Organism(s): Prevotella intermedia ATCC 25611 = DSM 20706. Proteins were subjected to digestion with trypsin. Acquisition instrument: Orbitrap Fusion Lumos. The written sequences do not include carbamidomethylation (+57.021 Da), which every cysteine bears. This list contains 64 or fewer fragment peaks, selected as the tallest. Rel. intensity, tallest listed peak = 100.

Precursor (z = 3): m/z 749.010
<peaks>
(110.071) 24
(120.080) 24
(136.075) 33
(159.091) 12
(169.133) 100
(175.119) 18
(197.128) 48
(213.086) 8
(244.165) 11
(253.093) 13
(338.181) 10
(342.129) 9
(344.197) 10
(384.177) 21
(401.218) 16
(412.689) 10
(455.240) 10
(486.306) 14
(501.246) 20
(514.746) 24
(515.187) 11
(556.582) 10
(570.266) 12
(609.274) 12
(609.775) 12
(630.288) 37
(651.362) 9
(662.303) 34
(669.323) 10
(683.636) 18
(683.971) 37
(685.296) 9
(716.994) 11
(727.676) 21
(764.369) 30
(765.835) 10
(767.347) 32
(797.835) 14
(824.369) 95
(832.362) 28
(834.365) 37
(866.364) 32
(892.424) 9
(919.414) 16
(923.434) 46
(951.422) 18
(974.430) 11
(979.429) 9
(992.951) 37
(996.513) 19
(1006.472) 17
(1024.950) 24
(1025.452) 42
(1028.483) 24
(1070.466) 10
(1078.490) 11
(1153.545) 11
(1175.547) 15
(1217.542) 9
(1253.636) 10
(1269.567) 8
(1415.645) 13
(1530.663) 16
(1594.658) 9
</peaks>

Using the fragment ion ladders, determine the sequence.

Precursor (3+) at m/z 749.010: neutral mass 2244.008 Da.

From a start of water plus a proton (19.018), the y ions read from the C-terminal end:
y1 175.119: +156.101 = R
y2 338.181: +163.062 = Y
y3 501.246: +163.065 = Y
y4 630.288: +129.042 = E
y5 767.347: +137.059 = H
y6 824.369: +57.022 = G
y7 923.434: +99.065 = V
y8 1070.466: +147.032 = M(+15.99)
y9 1217.542: +147.076 = F
y 1594.658: +377.116 = an unassigned stretch
Beyond the last y ion, up to the whole peptide (MH+): 650.36 = an unassigned stretch

Start at 1.007 (a proton) and follow the b series from the N-terminus:
b2 197.128: +196.121 = maybe P + V; order not shown
b3 344.197: +147.069 = F
b4 401.218: +57.021 = G
b6 651.362: +250.144 = maybe H + L/I; order not shown
b 1028.483: +377.121 = an unassigned stretch
b 1175.547: +147.064 = F

The steps fix <196.121>FG<250.144><377.121>FM(ox)VGHEYYR, where a mass stands for residues that they leave open.

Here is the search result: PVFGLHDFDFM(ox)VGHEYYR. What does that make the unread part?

196.121: PV, 196.121 by calculation
250.144: LH, 250.143 by calculation
377.121: DFD, 377.122 by calculation
Peptide mass: 2244.010 Da (calculated).

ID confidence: confident
Peak labels: 175.12 -> y1, 338.18 -> y2, 501.25 -> y3, 630.29 -> y4, 767.35 -> y5, 384.18 -> y5++, 824.37 -> y6, 412.69 -> y6++, 923.43 -> y7, 1070.47 -> y8, 1217.54 -> y9, 609.27 -> y9++, 1594.66 -> y12, 797.84 -> y12++, 866.36 -> y13++, 951.42 -> y15++, 1024.95 -> y16++, 683.64 -> y16+++, 197.13 -> b2, 344.20 -> b3, 401.22 -> b4, 651.36 -> b6, 1028.48 -> b9, 514.75 -> b9++, 1175.55 -> b10, 1006.47 -> y8-CH4SO, 1153.55 -> y9-CH4SO, 1415.65 -> y11-CH4SO, 1530.66 -> y12-CH4SO, 765.84 -> y12-CH4SO++, 834.37 -> y13-CH4SO++, 919.41 -> y15-CH4SO++, 992.95 -> y16-CH4SO++, 169.13 -> a2, 727.68 -> precursor-CH4SO+++, 253.09 -> HD internal, 455.24 -> FGLH internal, 515.19 -> HDFD internal, 110.07 -> imm(H), 120.08 -> imm(F), 136.08 -> imm(Y), 609.78 -> y9++ M+1, 683.97 -> y16+++ M+1, 1025.45 -> y16++ M+1